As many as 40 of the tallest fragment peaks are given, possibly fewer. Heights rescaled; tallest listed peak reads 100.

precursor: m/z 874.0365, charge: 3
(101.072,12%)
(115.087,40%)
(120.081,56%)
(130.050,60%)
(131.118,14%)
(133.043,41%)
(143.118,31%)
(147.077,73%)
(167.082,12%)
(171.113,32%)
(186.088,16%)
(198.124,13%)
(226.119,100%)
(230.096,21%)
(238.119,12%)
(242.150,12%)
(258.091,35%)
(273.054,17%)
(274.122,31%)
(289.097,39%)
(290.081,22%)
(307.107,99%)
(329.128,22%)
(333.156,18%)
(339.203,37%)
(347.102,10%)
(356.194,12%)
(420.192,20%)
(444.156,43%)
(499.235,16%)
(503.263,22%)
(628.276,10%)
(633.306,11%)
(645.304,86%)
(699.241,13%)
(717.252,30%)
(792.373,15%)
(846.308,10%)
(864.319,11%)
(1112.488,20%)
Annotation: 147.077 -> y1 | 307.107 -> y2 | 420.192 -> y3 | 645.304 -> y5 | 792.373 -> y6 | 171.113 -> b2 | 242.150 -> b3 | 356.194 -> b4 | 503.263 -> b5 | 1112.488 -> b11 | 130.050 -> y1-NH3 | 289.097 -> y2-H2O | 290.081 -> y2-NH3 | 628.276 -> y5-NH3 | 633.306 -> b6-NH3 | 143.118 -> a2 | 186.088 -> int AN | 198.124 -> int PQ-CO | 226.119 -> int PQ | 230.096 -> int PC(cam)-CO | 258.091 -> int PC(cam) | 274.122 -> int LC(cam) | 329.128 -> int C(cam)AP | 333.156 -> int ANF | 339.203 -> int PQL | 347.102 -> int C(cam)AD | 444.156 -> int PC(cam)AD | 499.235 -> int PQLC(cam) | 101.072 -> imm Q | 120.081 -> imm F | 133.043 -> imm C(cam)
Ranking:
* AVANFFSGSC(cam)APC(cam)ADGTDFPQLC(cam)Q, probable, 90%
Chemical formula: C111H162N30O38S3
Intensity explained: 87%
Protein match: Serotransferrin (TF, P02787)
Taxon: Homo sapiens
Measured neutral mass: 2619.088 Da

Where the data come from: Taxonomy: Homo sapiens. Recorded for this sample: material: plasma; extract: strong anion exchange eluate, 1.6 M NaCl, chondroitinase ABC; method: Q Exactive, HCD. These are HCD spectra.